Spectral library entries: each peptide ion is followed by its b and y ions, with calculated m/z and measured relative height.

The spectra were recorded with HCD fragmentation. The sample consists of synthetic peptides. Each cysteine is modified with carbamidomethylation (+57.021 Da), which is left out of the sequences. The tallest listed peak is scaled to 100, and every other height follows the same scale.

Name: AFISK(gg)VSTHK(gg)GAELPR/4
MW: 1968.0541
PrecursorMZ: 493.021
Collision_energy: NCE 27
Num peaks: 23
175.119 2 y(1)
219.113 29 b(2)
272.172 9 y(2)
332.197 4 b(3)
385.256 5 y(3)
436.905 2 y(11)³⁺
442.751 5 y(7)²⁺
474.761 3 b(8)²⁺
511.281 8 y(8)²⁺
514.298 5 y(4)
517.618 14 y(12)³⁺
546.629 75 y(13)³⁺
561.804 9 y(9)²⁺
584.323 100 y(14)³⁺
585.336 7 y(5)
605.320 42 y(10)²⁺
633.346 12 y(15)³⁺
642.357 15 y(6)
654.855 41 y(11)²⁺
661.367 3 b(5)
775.924 15 y(12)²⁺
819.440 40 y(13)²⁺
884.495 6 y(7)

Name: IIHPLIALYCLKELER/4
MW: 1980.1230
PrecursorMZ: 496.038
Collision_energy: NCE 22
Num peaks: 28
175.119 1 y(1)
227.175 2 b(2)
287.689 10 b(5)²⁺
344.231 7 b(6)²⁺
364.234 8 b(3)
370.859 3 y(8)³⁺
379.750 11 b(7)²⁺
408.553 9 y(9)³⁺
432.232 12 y(10)³⁺
436.292 3 b(8)²⁺
461.287 3 b(4)
469.927 4 y(11)³⁺
474.253 9 y(7)²⁺
539.973 13 y(13)³⁺
546.288 2 y(4)
555.784 61 y(8)²⁺
574.371 39 b(5)
585.659 18 y(14)³⁺
612.326 56 y(9)²⁺
623.354 34 y(15)³⁺
647.845 100 y(10)²⁺
674.383 2 y(5)
687.455 23 b(6)
704.387 23 y(11)²⁺
758.492 19 b(7)
760.929 1 y(12)²⁺
809.455 17 y(13)²⁺
871.576 2 b(8)

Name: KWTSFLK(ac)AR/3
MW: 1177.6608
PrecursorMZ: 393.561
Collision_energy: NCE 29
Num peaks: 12
158.094 1 b(2)²⁺
175.119 18 y(1)
208.634 5 y(3)²⁺
246.156 31 y(2)
265.176 6 y(4)²⁺
315.182 4 b(2)
416.262 100 y(3)
503.261 16 b(4)
529.346 45 y(4)
650.330 20 b(5)
676.414 4 y(5)
763.414 3 b(6)

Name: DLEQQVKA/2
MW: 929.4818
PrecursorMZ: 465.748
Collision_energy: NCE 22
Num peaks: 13
218.150 40 y(2)
229.118 45 b(2)
317.218 7 y(3)
351.693 10 y(6)²⁺
358.161 10 b(3)
408.235 5 y(7)²⁺
421.224 9 b(7)²⁺
445.277 10 y(4)
486.219 5 b(4)
573.336 29 y(5)
614.278 8 b(5)
702.378 100 y(6)
713.346 33 b(6)

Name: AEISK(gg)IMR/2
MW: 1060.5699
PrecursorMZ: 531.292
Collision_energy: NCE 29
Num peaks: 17
175.119 14 y(1)
201.087 50 b(2)
306.159 16 y(2)
314.171 6 b(3)
331.194 2 y(4)²⁺
374.710 10 y(5)²⁺
401.203 3 b(4)
419.243 20 y(3)
431.252 30 y(6)²⁺
444.236 4 b(7)²⁺
495.774 2 y(7)²⁺
643.341 2 b(5)
661.381 19 y(4)
748.413 100 y(5)
756.425 2 b(6)
861.497 62 y(6)
990.540 3 y(7)

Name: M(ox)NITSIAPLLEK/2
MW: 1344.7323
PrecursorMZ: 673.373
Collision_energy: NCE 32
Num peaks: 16
147.113 7 y(1)
262.086 100 b(2)
276.155 10 y(2)
375.170 70 b(3)
389.239 16 y(3)
476.217 9 b(4)
502.324 3 y(4)
563.249 2 b(5)
599.376 82 y(5)
670.413 43 y(6)
747.371 2 b(7)
783.497 18 y(7)
870.529 44 y(8)
971.577 98 y(9)
1084.661 19 y(10)
1198.704 3 y(11)

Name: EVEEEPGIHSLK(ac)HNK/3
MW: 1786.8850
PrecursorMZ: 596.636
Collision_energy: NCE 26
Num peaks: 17
229.118 7 b(2)
261.156 2 y(2)
358.161 1 b(3)
398.215 2 y(3)
453.251 3 y(7)²⁺
509.793 1 y(8)²⁺
538.304 5 y(9)²⁺
568.320 1 y(4)
586.830 100 y(10)²⁺
651.352 17 y(11)²⁺
681.404 1 y(5)
715.873 33 y(12)²⁺
768.436 4 y(6)
780.394 52 y(13)²⁺
829.928 1 y(14)²⁺
905.495 4 y(7)
1172.653 1 y(10)

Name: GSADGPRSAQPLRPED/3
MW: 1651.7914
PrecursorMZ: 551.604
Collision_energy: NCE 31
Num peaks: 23
134.045 1 y(1)
145.061 14 b(2)
216.098 2 b(3)
321.154 2 b(7)²⁺
331.125 5 b(4)
360.140 6 y(3)
363.693 29 y(6)²⁺
388.146 1 b(5)
400.188 5 b(9)²⁺
464.218 4 b(10)²⁺
516.241 7 y(4)
629.325 9 y(5)
633.333 23 y(11)²⁺
641.300 4 b(7)
647.337 2 b(13)²⁺
661.844 95 y(12)²⁺
719.358 69 y(13)²⁺
726.378 100 y(6)
754.876 59 y(14)²⁺
760.384 3 b(15)²⁺
799.369 13 b(9)
854.437 4 y(7)
927.428 9 b(10)

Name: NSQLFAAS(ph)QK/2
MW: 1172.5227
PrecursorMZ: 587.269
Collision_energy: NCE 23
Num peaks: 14
147.113 33 y(1)
202.082 26 b(2)
330.141 56 b(3)
442.170 36 y(3)
443.225 50 b(4)
486.731 21 y(8)²⁺
513.207 17 y(4)
530.247 34 y(9)²⁺
584.244 54 y(5)
590.293 12 b(5)
661.330 12 b(6)
731.312 100 y(6)
844.396 84 y(7)
972.455 21 y(8)

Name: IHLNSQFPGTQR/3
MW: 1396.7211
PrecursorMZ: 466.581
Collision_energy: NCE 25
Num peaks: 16
175.119 2 y(1)
251.150 4 b(2)
279.653 52 y(5)²⁺
283.158 3 b(5)²⁺
347.188 6 b(6)²⁺
353.188 4 y(6)²⁺
364.234 4 b(3)
404.225 3 y(3)
420.722 2 b(7)²⁺
461.247 17 y(4)
478.277 5 b(4)
558.299 100 y(5)
565.309 4 b(5)
693.368 37 b(6)
705.368 10 y(6)
840.436 11 b(7)

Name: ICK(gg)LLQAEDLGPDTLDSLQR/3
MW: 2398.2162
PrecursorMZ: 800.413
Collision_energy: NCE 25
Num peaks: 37
175.119 8 y(1)
274.122 9 b(2)
303.178 6 y(2)
416.262 5 y(3)
471.265 5 b(7)²⁺
503.294 16 y(4)
516.260 12 b(3)
522.770 100 y(9)²⁺
535.787 3 b(8)²⁺
551.280 48 y(10)²⁺
593.300 40 b(9)²⁺
607.822 19 y(11)²⁺
618.321 44 y(5)
629.344 10 b(4)
649.842 10 b(10)²⁺
665.336 10 y(12)²⁺
678.353 13 b(11)²⁺
731.405 27 y(6)
742.428 15 b(5)
765.376 12 y(14)²⁺
784.393 4 b(13)²⁺
829.405 8 y(15)²⁺
832.452 21 y(7)
834.917 6 b(14)²⁺
870.487 19 b(6)
941.524 9 b(7)
947.479 13 y(8)
1044.532 98 y(9)
1063.558 10 y(18)²⁺
1070.566 10 b(8)
1101.553 100 y(10)
1185.593 20 b(9)
1214.638 10 y(11)
1298.677 20 b(10)
1329.664 8 y(12)
1355.699 25 b(11)
1529.744 4 y(14)